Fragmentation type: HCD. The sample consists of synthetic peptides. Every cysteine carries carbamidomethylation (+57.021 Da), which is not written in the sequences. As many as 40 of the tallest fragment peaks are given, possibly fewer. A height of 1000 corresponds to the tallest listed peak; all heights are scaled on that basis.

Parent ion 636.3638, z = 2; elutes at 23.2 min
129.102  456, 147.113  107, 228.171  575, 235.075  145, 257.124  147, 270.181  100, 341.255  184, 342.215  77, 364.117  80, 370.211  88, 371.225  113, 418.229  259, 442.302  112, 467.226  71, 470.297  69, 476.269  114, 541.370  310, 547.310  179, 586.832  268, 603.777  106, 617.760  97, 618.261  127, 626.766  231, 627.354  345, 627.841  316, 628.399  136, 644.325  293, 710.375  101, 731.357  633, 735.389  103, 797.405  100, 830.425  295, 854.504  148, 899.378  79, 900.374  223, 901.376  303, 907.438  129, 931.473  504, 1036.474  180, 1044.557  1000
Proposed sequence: VKLTVSPEPSSK (confidence 99%)
Mods: none
Bond coverage: 8 of 11
Order not shown by the fragments: P7-E8, P9-S11
Peak annotations: 1044.557 -> y10 | 731.357 -> y7 | 228.171 -> b2 | 931.473 -> y9 | 129.102 -> y1-H2O | 627.354 -> prec-H2O++ | 541.370 -> b5 | 830.425 -> y8 | 644.325 -> y6 | 586.832 -> y11++ | 418.229 -> y4 | 341.255 -> b3 | 854.504 -> b8 | 628.399 -> b6 | 442.302 -> b4 | 147.113 -> y1